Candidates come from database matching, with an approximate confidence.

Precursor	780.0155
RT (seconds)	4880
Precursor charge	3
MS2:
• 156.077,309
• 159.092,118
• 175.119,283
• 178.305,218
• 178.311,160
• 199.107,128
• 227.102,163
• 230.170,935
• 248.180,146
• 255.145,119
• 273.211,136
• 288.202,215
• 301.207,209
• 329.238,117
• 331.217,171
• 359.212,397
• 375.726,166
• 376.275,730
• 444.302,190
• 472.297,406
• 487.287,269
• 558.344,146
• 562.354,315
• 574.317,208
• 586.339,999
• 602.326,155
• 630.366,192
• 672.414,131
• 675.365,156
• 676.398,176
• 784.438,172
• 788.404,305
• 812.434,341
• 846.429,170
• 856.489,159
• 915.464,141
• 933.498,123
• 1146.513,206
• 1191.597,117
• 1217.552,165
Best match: [+229.1629]-AWSTGNC[+57.0215]DAGGDEWGQEIR
Est. probability: 0.99
PTMs: a TMT 6/10/11-plex tag on the N-terminus and carbamidomethylation on C7
Chemical formula: C95[13C]4H145N28[15N]O35S
Protein match: Serine/threonine-protein phosphatase CPPED1 (Cpped1, Q8BFS6)
Neutral mass: 2337.025 Da
Order taken from the database: G5-N6, C7-D8, G10-E13, G15-E17
Matched peaks:
| m/z | ion |
|---|---|
| 159.092 | immonium W |
| 175.119 | y1+ |
| 230.170 | cleaved tag |
| 273.211 | a1+ |
| 288.202 | y2+ |
| 301.207 | b1+ |
| 487.287 | b2+ |
| 574.317 | b3+ |
| 602.326 | y5+ |
| 675.365 | b4+ |
| 788.404 | y6+ |
| 846.429 | b6+ |
| 1146.513 | y10+ |
| 1217.552 | y11+ |

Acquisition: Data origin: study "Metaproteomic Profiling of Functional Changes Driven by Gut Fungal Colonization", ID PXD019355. Taxon: Mus musculus. Conditions of this sample: material: jejunal tissue. The sample was digested using trypsin. Mass spectrometer: Orbitrap Fusion Lumos. Fragmentation method: HCD.